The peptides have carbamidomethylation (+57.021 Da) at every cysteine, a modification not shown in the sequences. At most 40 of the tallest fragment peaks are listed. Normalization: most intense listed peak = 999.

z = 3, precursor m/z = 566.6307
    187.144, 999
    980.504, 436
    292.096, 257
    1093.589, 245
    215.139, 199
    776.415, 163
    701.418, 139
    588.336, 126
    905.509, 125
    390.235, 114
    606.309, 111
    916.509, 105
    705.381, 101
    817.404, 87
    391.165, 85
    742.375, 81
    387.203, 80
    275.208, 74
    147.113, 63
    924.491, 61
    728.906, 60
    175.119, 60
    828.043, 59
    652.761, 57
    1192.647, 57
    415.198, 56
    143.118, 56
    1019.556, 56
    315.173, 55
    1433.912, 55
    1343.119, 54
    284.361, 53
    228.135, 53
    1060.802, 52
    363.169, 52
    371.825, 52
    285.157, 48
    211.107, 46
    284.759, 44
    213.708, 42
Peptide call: TISGM(+15.99)VLGFAVTDDKK
How sure: 99%
Modified residues: oxidation on M5
Calculated monoisotopic mass: 1696.8706 Da
Intensity explained: 63%
Backbone bonds with an ion: 10 of 15
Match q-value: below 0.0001
Order not shown by the fragments: T1-I2, S3-M5, G8-F9, T12-D13
Interpreted peaks:
147.11 y1
187.14 a2
215.14 b2
275.21 y2
292.10 int SGM(+15.99)
390.24 y3
391.17 int SGM(+15.99)V
606.31 y5
705.38 y6
742.38 y14²⁺
776.42 y7
980.50 y9
1093.59 y10
1192.65 y11
Apparently also in the isolation window: LNGFLVDQVK/2 at m/z 566.82, with b2 228.14, b3 285.16, y5 588.34, y6 701.42, y8 905.51, y9 1019.56

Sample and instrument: The sample was sourced from Flavobacterium johnsoniae UW101. Proteolysis was carried out with trypsin. Mass spectrometer used: Orbitrap Fusion Lumos.